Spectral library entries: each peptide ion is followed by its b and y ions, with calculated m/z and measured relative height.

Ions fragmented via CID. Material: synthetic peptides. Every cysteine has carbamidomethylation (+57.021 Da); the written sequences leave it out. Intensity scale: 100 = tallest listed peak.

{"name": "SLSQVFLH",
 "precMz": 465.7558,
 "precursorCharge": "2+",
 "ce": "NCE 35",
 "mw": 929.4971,
 "mzs": [156.077, 201.123, 269.161, 288.155, 365.698, 416.229, 422.240, 515.298, 643.356, 662.351, 730.388, 775.435],
 "intensities": [3, 30, 3, 5, 28, 27, 3, 28, 10, 2, 100, 2],
 "ion": ["y1", "b2", "y2", "b3", "y6++", "y3", "y7++", "y4", "y5", "b6", "y6", "b7"]}

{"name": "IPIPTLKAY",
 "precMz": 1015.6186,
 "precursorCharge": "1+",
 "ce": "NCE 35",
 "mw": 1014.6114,
 "mzs": [324.228, 381.213, 494.297, 522.329, 595.345, 635.413, 692.398, 763.508, 805.482, 834.545, 902.535],
 "intensities": [2, 10, 9, 19, 1, 28, 100, 68, 9, 59, 11],
 "ion": ["b3", "y3", "y4", "b5", "y5", "b6", "y6", "b7", "y7", "b8", "y8"]}

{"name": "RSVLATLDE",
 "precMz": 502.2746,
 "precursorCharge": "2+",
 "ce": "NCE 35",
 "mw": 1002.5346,
 "mzs": [148.060, 228.650, 244.140, 263.087, 264.169, 314.692, 343.209, 371.235, 376.171, 428.748, 456.293, 477.219, 527.330, 548.256, 628.378, 661.340, 741.462, 760.409, 856.489],
 "intensities": [10, 7, 2, 69, 11, 2, 8, 9, 18, 34, 19, 43, 58, 15, 40, 10, 100, 2, 58],
 "ion": ["y1", "b4++", "b2", "y2", "b5++", "b6++", "b3", "b7++", "y3", "b8++", "b4", "y4", "b5", "y5", "b6", "y6", "b7", "y7", "b8"]}

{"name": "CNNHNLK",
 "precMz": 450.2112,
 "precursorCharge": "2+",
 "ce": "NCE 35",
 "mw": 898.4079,
 "mzs": [147.113, 260.197, 275.081, 313.174, 320.616, 370.196, 374.240, 377.158, 389.124, 511.299, 526.183, 625.342, 640.226, 739.385, 753.310],
 "intensities": [43, 22, 15, 5, 5, 22, 40, 18, 12, 25, 18, 32, 30, 5, 100],
 "ion": ["y1", "y2", "b2", "y5++", "b5++", "y6++", "y3", "b6++", "b3", "y4", "b4", "y5", "b5", "y6", "b6"]}

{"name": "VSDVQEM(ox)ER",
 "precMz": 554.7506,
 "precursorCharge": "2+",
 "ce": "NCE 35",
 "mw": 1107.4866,
 "mzs": [175.119, 187.108, 302.135, 304.162, 354.653, 401.203, 404.187, 451.197, 461.700, 505.216, 529.262, 580.240, 658.304, 708.298, 805.340, 807.367, 922.393, 934.382, 1009.425],
 "intensities": [7, 14, 30, 9, 10, 24, 7, 26, 26, 26, 23, 54, 5, 100, 4, 27, 49, 7, 9],
 "ion": ["y1", "b2", "b3", "y2", "y5++", "b4", "y6++", "y3", "y7++", "y8++", "b5", "y4", "b6", "y5", "b7", "y6", "y7", "b8", "y8"]}

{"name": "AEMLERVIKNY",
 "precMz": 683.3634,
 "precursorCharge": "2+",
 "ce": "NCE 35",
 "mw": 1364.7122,
 "mzs": [201.087, 296.124, 332.127, 424.219, 445.212, 517.803, 535.805, 537.303, 574.254, 583.324, 592.826, 636.372, 647.845, 730.355, 792.473, 829.424, 921.515, 942.508, 1034.599, 1070.603, 1165.640],
 "intensities": [3, 17, 5, 22, 2, 3, 5, 8, 2, 47, 100, 2, 5, 10, 12, 23, 10, 87, 7, 52, 4],
 "ion": ["b2", "y2", "b3", "y3", "b4", "y8++", "b9++", "y4", "b5", "y9++", "b10++", "y5", "y10++", "b6", "y6", "b7", "y7", "b8", "y8", "b9", "y9"]}

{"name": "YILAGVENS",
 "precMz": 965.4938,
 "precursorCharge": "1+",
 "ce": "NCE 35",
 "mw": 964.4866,
 "mzs": [349.135, 390.239, 461.276, 505.225, 518.297, 576.262, 617.366, 689.346, 746.408, 802.430, 860.451],
 "intensities": [9, 5, 5, 11, 11, 45, 97, 91, 100, 2, 87],
 "ion": ["y3", "b3", "b4", "y5", "b5", "y6", "b6", "y7", "b7", "y8", "b8"]}

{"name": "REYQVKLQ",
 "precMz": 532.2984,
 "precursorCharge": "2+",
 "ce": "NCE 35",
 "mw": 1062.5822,
 "mzs": [260.160, 286.151, 388.255, 389.727, 402.722, 449.214, 454.248, 459.264, 487.324, 577.273, 615.382, 676.341, 778.446, 804.436, 907.488, 917.520],
 "intensities": [26, 3, 13, 3, 4, 3, 2, 100, 18, 13, 1, 45, 2, 75, 1, 28],
 "ion": ["y2", "b2", "y3", "y6++", "b6++", "b3", "y7++", "b7++", "y4", "b4", "y5", "b5", "y6", "b6", "y7", "b7"]}

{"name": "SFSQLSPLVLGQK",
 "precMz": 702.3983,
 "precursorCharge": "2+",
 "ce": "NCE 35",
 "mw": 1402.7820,
 "mzs": [235.108, 322.140, 329.218, 332.193, 445.277, 450.198, 541.832, 544.345, 563.282, 585.348, 650.314, 657.429, 754.482, 841.514, 860.451, 954.598, 959.520, 1072.604, 1082.657, 1169.689, 1257.684],
 "intensities": [3, 2, 2, 8, 18, 4, 4, 7, 26, 26, 16, 1, 59, 100, 3, 31, 13, 8, 5, 7, 3],
 "ion": ["b2", "b3", "y6++", "y3", "y4", "b4", "y10++", "y5", "b5", "y11++", "b6", "y6", "y7", "y8", "b8", "y9", "b9", "b10", "y10", "y11", "b12"]}